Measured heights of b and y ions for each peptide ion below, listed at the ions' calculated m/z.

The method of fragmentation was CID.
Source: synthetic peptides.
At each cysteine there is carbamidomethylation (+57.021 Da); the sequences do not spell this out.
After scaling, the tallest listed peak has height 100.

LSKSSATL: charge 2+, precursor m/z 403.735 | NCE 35
m=132.102 h=27 y1
m=201.123 h=37 b2
m=233.150 h=29 y2
m=304.187 h=5 y3
m=329.218 h=36 b3
m=338.187 h=23 b7^2
m=347.193 h=4 y7^2
m=391.219 h=4 y4
m=416.250 h=4 b4
m=478.251 h=7 y5
m=503.282 h=8 b5
m=574.320 h=32 b6
m=606.346 h=88 y6
m=675.367 h=100 b7
m=693.378 h=58 y7

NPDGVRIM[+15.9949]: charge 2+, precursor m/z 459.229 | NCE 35
m=166.053 h=10 y1
m=212.103 h=11 b2
m=267.657 h=1 y4^2
m=279.137 h=15 y2
m=320.164 h=1 b6^2
m=327.130 h=4 b3
m=353.681 h=3 y6^2
m=376.706 h=3 b7^2
m=384.151 h=4 b4
m=402.208 h=100 y7^2
m=435.238 h=32 y3
m=483.220 h=5 b5
m=534.307 h=8 y4
m=591.328 h=50 y5
m=639.321 h=6 b6
m=706.355 h=24 y6
m=752.405 h=7 b7

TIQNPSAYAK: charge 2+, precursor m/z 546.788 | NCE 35
m=215.139 h=24 b2
m=218.150 h=5 y2
m=318.671 h=6 y6^2
m=343.198 h=13 b3
m=381.213 h=6 y3
m=439.722 h=100 y8^2
m=452.250 h=4 y4
m=457.241 h=16 b4
m=496.264 h=4 y9^2
m=636.335 h=39 y6
m=641.325 h=1 b6
m=712.362 h=2 b7
m=750.378 h=44 y7
m=875.426 h=3 b8
m=878.437 h=91 y8
m=946.463 h=3 b9

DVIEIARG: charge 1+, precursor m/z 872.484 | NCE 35
m=328.187 h=3 b3
m=416.262 h=19 y4
m=457.229 h=13 b4
m=545.304 h=2 y5
m=570.313 h=7 b5
m=641.350 h=7 b6
m=658.388 h=5 y6
m=757.457 h=100 y7
m=797.452 h=71 b7

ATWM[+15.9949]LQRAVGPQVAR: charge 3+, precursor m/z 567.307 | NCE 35
m=175.119 h=2 y1
m=246.156 h=2 y2
m=285.672 h=16 y5^2
m=314.182 h=17 y6^2
m=345.224 h=4 y3
m=363.716 h=3 y7^2
m=452.229 h=10 b7^2
m=473.283 h=15 y4
m=477.286 h=12 y9^2
m=487.747 h=56 b8^2
m=506.207 h=5 b4
m=537.282 h=50 b9^2
m=541.315 h=16 y10^2
m=570.336 h=2 y5
m=597.857 h=16 y11^2
m=619.291 h=3 b5
m=627.357 h=100 y6
m=671.375 h=18 y12^2
m=678.348 h=2 b12^2
m=726.426 h=15 y7
m=727.882 h=3 b13^2
m=747.349 h=4 b6
m=763.401 h=3 b14^2
m=764.414 h=39 y13^2
m=797.463 h=5 y8
m=903.451 h=1 b7
m=974.488 h=9 b8
m=1073.556 h=8 b9
m=1130.578 h=5 b10

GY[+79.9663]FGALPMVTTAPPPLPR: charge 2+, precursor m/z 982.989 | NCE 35
m=448.127 h=3 b3
m=482.309 h=2 y4
m=505.148 h=2 b4
m=576.185 h=9 b5
m=579.361 h=6 y5
m=638.858 h=1 y12^2
m=676.414 h=90 y6
m=689.269 h=34 b6
m=695.400 h=3 y13^2
m=730.918 h=2 y14^2
m=747.451 h=8 y7
m=786.322 h=1 b7
m=832.963 h=5 y16^2
m=848.499 h=7 y8
m=917.363 h=6 b8
m=949.547 h=21 y9
m=1016.431 h=12 b9
m=1048.615 h=6 y10
m=1117.479 h=2 b10
m=1179.655 h=2 y11
m=1218.526 h=2 b11
m=1276.708 h=100 y12
m=1289.564 h=38 b12
m=1386.616 h=2 b13
m=1389.792 h=8 y13
m=1460.829 h=1 y14
m=1517.851 h=1 y15
m=1693.806 h=4 b16

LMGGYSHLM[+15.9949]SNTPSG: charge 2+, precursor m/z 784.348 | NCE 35
m=260.124 h=34 y3
m=359.175 h=1 b4
m=361.172 h=11 y4
m=475.215 h=2 y5
m=522.238 h=4 b5
m=523.732 h=2 y10^2
m=547.244 h=2 b10^2
m=562.247 h=8 y6
m=604.265 h=2 b11^2
m=605.264 h=2 y11^2
m=609.270 h=3 b6
m=633.775 h=3 y12^2
m=654.789 h=16 b12^2
m=662.285 h=13 y13^2
m=703.316 h=18 b13^2
m=709.282 h=47 y7
m=727.806 h=7 y14^2
m=746.329 h=31 b7
m=746.832 h=20 b14^2
m=822.366 h=2 y8
m=859.413 h=7 b8
m=959.425 h=4 y9
m=1006.448 h=29 b9
m=1046.457 h=7 y10
m=1093.480 h=6 b10
m=1207.523 h=22 b11
m=1209.521 h=3 y11
m=1308.571 h=100 b12
m=1323.563 h=7 y13